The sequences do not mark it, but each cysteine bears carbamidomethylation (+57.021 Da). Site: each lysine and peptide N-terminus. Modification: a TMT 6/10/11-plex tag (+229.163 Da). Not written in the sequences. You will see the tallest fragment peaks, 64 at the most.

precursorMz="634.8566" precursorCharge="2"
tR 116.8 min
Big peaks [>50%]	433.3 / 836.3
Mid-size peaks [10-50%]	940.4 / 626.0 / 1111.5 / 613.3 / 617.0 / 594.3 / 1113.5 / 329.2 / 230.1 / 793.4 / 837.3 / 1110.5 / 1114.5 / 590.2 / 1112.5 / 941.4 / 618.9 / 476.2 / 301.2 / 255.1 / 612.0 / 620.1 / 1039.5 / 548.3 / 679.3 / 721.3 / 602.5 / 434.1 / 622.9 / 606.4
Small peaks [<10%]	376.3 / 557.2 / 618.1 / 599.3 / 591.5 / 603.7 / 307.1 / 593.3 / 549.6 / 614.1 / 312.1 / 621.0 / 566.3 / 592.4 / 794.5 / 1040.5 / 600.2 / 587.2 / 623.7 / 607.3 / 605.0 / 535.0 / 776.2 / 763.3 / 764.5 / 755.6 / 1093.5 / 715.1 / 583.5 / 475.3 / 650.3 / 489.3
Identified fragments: {"376.3": "y1 +K", "433.3": "y2 +G", "548.3": "y3 +D", "679.3": "y4 +M", "793.4": "y5 +N", "940.4": "y6 +F", "329.2": "b1 +V", "476.2": "b2 +F", "590.2": "b3 +N", "721.3": "b4 +M", "836.3": "b5 +D", "301.2": "a1", "626.0": "prec-H2O 2+", "434.1": "y2 13C", "794.5": "y5 13C", "837.3": "b5 13C", "941.4": "y6 13C"}
Candidate sequences:
  VFNMDGK - very strong, 99%
Molecular formula: C51[13C]8H95N11[15N]2O15S
Calculated monoisotopic mass: 1267.7000 Da
Protein's organism: Mus musculus
Measured neutral mass: 1267.699 Da
Order not fixed by the main ion series: none

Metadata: The sample analysed here came from Mus musculus. Digestion: trypsin. These are CID spectra acquired on Orbitrap Fusion Lumos. Fragments were measured at unit resolution, so match them within 0.5 m/z.